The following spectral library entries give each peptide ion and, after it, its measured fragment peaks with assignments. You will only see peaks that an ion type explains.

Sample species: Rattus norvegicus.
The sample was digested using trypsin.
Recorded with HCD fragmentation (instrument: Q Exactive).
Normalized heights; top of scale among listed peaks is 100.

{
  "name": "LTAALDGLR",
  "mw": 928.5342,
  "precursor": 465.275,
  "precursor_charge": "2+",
  "peakList": [[175.12, 100, "y1+"], [187.14, 69, "a2+"], [197.13, 40, "b2-H2O+"], [215.14, 44, "b2+"], [268.17, 21, "b3-H2O+"], [288.20, 20, "y2+"], [345.23, 45, "y3+"], [460.25, 17, "y4+"], [573.34, 23, "y5+"], [644.36, 23, "y6+"], [715.41, 97, "y7+"], [816.45, 26, "y8+"]]
}
Confidence in the match: 0.99

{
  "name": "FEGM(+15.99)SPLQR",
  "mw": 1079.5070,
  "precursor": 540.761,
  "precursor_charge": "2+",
  "peakList": [[157.10, 21, "internal SP-CO"], [158.09, 28, "y1-NH3+"], [175.12, 100, "y1+"], [185.09, 11, "internal SP"], [205.07, 13, "internal GM(+15.99)"], [249.12, 90, "a2+"], [277.12, 34, "b2+"], [303.18, 13, "y2+"], [334.14, 20, "b3+"], [513.31, 40, "y4+"], [582.34, 13, "y5-H2O+"], [600.35, 54, "y5+"], [740.41, 60, "y7-CH4SO+"], [804.40, 83, "y7+"]]
}
Confidence in the match: 0.99

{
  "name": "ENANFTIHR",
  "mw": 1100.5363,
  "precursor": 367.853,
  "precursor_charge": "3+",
  "peakList": [[158.09, 17, "y1-NH3+"], [175.12, 100, "y1+"], [226.08, 21, "b2-H2O+"], [312.18, 63, "y2+"], [425.26, 59, "y3+"], [526.31, 47, "y4+"], [673.38, 21, "y5+"]]
}
Confidence in the match: 0.99

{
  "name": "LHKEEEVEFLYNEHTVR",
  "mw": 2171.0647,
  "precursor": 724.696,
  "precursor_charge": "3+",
  "peakList": [[175.12, 39, "y1+"], [223.16, 32, "a2+"], [251.15, 83, "b2+"], [375.24, 18, "y3+"], [459.72, 9, "y7++"], [512.29, 27, "y4+"], [641.34, 19, "y5+"], [755.38, 50, "y6+"], [766.37, 17, "b6+"], [918.44, 100, "y7+"], [961.48, 12, "y15++"], [976.49, 10, "b8-H2O+"], [994.48, 24, "b8+"], [1031.51, 34, "y8+"], [1141.55, 11, "b9+"], [1142.56, 12, "b9+ 13C"], [1178.58, 18, "y9+"], [1254.62, 9, "b10+"], [1307.64, 18, "y10+"]]
}
Confidence in the match: 0.99